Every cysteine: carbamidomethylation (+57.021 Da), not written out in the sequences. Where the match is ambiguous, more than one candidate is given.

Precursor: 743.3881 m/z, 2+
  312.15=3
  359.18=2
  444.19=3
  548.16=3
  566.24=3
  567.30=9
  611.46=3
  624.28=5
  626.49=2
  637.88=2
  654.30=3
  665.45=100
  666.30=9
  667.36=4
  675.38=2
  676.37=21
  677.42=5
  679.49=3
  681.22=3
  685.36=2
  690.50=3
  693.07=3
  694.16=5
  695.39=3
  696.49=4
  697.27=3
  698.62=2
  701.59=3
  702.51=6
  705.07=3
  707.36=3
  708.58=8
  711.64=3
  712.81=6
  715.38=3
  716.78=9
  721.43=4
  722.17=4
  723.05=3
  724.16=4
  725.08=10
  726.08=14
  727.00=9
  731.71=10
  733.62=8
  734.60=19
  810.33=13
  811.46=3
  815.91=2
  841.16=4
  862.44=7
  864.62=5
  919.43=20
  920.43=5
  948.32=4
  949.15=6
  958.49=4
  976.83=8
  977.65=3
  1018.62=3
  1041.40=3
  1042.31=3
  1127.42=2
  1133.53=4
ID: GVPVDVGGEPGYAIR
P(correct): 99%
Close rivals: none
PTMs: none
Elemental formula: C66H104N18O21
Theoretical neutral mass: 1484.7623 Da
Precursor mass error: -0.5 ppm
Explained intensity: 49%
Bond coverage: 6 of 14
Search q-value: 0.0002
Peak labels: y13++ 665.45, y6 676.37, y9 919.43, p-H2O++ 734.60, b9 810.33, b6 567.30, y8 862.44, b7 624.28, y6 iso1 677.42, y9 iso1 920.43, y11 1133.53, b9 iso1 811.46, y3 359.18, b12 1127.42

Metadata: Digestion of the proteins employed trypsin. Fragmentation type: CID. Fragment masses are of low resolution, good to about 0.5 m/z.